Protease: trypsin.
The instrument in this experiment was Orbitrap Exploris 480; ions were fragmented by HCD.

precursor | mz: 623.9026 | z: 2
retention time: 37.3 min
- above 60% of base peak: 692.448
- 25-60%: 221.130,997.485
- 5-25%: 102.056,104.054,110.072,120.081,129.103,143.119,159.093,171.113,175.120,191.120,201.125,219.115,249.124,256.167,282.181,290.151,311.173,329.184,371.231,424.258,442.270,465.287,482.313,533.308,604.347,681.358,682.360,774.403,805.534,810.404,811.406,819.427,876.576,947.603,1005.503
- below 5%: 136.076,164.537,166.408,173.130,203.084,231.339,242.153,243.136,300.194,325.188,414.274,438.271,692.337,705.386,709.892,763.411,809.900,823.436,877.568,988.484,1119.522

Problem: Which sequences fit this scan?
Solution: {"LSVAAIPLPPLR": 0.99}

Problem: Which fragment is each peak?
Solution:
  173.13 a2
  175.12 y1
  201.13 b2
  242.15 int. VAA
  256.17 int. AAI
  282.18 b3-H2O
  300.19 b3
  329.18 int. SVAA
  371.23 b4
  414.27 a5
  424.26 b5-H2O
  442.27 b5
  465.29 y4-NH3
  482.31 y4
  692.45 y6
  805.53 y7
  876.58 y8
  947.60 y9
Probable second peptide in the scan: FAAMAEIMGENTAGLSTR/3 at m/z 623.97, with b2 219.12, b3 290.15, y5 533.31, y6 604.35, y10 1005.50